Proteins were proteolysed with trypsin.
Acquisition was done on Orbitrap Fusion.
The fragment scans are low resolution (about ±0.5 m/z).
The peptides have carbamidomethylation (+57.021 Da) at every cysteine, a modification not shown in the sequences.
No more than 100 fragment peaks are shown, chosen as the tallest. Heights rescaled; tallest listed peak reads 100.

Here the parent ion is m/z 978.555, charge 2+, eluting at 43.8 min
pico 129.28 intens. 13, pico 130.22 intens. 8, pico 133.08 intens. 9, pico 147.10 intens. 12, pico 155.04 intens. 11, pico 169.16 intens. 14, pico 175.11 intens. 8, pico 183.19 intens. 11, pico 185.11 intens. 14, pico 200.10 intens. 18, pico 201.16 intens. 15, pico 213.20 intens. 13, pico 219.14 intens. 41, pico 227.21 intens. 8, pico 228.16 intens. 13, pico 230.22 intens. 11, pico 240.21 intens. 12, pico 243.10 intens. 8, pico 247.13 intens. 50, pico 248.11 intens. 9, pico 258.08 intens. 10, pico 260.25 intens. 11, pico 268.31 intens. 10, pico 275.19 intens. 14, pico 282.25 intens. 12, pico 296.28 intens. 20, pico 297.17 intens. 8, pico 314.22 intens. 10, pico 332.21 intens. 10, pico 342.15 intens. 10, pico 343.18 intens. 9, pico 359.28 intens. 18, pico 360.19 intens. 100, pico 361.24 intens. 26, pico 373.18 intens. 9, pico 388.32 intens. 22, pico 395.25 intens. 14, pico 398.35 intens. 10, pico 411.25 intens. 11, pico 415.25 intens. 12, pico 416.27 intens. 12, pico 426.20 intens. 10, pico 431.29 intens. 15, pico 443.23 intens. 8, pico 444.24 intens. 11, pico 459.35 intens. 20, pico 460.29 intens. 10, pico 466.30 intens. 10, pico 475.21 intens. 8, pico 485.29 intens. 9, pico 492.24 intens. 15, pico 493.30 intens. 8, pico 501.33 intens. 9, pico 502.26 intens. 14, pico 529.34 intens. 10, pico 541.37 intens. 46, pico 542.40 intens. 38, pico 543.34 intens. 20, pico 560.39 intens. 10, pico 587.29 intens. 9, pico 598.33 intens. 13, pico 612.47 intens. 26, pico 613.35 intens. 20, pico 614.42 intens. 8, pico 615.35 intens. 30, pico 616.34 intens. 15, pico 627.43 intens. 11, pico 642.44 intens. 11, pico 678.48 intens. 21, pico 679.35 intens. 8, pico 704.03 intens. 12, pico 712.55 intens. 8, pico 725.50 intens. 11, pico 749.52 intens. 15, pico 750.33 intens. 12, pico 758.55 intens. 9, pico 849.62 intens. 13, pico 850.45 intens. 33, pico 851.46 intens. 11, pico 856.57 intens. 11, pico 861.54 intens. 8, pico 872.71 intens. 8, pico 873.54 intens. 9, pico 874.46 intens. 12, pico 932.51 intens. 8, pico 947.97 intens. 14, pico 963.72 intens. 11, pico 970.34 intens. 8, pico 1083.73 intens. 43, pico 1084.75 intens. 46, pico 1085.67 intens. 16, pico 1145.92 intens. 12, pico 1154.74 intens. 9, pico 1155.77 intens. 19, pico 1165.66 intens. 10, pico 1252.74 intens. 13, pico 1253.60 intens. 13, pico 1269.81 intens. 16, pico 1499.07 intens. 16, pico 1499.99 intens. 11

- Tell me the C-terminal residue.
  K, lysine.

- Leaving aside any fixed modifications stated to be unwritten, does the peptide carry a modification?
  Yes. Mods: oxidation on M1.

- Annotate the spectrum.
  y1 (147.10); a2 (219.14); y2-NH3 (243.10); b2 (247.13); y2 (260.25); a3 (332.21); b3-H2O (342.15); b3 (360.19); b3 13C (361.24); a4 (431.29); y4 (444.24); b4 (459.35); y5 (541.37); b5 (560.39); y6 (612.47); y7 (725.50); y14²⁺ (749.52); b8-NH3 (856.57); y8 (872.71); b8 (873.54); y10 (1083.73); b10 (1084.75); b10 13C (1085.67); y11 (1154.74)

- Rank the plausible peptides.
    M[Oxidation]VLVTQNAPNFIAPAILK, probability 0.99

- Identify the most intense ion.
  Assignment for m/z 360.19: b3, i.e. the first 3 residues (MVL), charge 1+.

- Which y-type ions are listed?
  y1, y2, y4, y5, y6, y7, y8, y10, y11 and y14.